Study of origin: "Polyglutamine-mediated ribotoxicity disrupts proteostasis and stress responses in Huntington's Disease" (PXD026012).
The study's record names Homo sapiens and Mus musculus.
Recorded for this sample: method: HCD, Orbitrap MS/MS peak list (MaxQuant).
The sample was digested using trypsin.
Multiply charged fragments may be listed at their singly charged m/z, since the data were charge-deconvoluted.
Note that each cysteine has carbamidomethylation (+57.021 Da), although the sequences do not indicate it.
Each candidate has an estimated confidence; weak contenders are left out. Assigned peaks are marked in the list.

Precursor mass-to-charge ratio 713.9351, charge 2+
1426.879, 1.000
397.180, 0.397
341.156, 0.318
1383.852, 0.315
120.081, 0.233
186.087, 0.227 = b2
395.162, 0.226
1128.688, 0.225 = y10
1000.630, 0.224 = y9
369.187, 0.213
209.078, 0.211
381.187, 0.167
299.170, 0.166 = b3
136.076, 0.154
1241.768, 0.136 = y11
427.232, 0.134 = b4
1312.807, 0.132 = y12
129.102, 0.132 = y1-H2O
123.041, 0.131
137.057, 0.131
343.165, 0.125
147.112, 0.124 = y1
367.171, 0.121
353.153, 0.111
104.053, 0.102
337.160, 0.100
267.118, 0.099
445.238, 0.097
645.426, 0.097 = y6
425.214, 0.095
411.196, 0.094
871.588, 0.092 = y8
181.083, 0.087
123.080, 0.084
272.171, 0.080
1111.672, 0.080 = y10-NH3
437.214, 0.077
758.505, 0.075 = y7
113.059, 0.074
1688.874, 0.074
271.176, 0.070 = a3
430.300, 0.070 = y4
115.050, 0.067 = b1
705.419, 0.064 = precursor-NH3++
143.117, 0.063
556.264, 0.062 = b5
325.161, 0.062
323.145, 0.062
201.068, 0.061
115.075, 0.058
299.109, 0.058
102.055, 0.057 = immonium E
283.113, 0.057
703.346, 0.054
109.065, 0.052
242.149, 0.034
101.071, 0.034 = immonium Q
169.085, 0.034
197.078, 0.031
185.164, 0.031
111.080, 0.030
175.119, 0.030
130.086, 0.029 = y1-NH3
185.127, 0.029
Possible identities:
1. [Carbamyl]-AALQELLSKGLIK: 0.85
Error: +0.1 ppm
Explained intensity: 29%
Bonds covered: 9 of 12
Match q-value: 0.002
Protein match: Small ribosomal subunit protein eS25 (RPS25, P62851)
Position in protein: 86-98